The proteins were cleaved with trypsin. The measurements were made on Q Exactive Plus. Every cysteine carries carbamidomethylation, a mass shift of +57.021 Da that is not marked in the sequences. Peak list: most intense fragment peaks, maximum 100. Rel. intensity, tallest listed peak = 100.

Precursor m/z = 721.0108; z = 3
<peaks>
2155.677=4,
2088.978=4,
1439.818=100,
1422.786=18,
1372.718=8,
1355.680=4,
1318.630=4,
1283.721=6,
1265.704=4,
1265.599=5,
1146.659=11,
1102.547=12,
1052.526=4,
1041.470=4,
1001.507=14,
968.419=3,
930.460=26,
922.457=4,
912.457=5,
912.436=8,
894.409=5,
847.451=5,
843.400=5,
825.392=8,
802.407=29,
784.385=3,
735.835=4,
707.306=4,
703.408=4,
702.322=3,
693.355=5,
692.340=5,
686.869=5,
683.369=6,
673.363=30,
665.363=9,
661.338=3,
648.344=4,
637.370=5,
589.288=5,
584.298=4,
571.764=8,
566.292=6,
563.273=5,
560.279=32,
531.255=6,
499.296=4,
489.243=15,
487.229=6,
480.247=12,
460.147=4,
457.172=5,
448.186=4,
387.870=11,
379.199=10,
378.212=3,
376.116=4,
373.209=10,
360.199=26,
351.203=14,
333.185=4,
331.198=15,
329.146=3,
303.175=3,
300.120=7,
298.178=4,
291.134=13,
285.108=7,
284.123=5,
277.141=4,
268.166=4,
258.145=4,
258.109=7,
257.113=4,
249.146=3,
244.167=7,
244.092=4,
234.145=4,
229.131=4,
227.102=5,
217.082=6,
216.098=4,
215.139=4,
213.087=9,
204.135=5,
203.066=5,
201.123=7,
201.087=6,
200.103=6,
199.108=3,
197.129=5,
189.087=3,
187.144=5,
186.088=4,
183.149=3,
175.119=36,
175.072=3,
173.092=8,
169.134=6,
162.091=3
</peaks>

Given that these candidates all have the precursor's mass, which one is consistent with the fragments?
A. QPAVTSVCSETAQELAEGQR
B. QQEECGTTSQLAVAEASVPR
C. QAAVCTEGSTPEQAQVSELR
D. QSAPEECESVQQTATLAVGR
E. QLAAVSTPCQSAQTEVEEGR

QPAVTSVCSETAQELAEGQR, candidate A.

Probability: 99%
Peak assignments: 175.119 = y1+; 303.175 = y2+; 360.199 = y3+; 489.243 = y4+; 560.279 = y5+; 673.363 = y6+; 802.407 = y7+; 930.460 = y8+; 1001.507 = y9+; 1102.547 = y10+; 1318.630 = y12+; 584.298 = b6+; 683.369 = b7+; 843.400 = b8+; 784.385 = y7-H2O+; 912.457 = y8-H2O+; 378.212 = b4-H2O+; 379.199 = b4-NH3+; 480.247 = b5-NH3+; 566.292 = b6-H2O+; 665.363 = b7-H2O+; 825.392 = b8-H2O+; 912.436 = b9-H2O+; 1041.470 = b10-H2O+; 258.109 = internal AEG; 268.166 = internal PAV; 329.146 = internal AQE; 448.186 = internal TSVC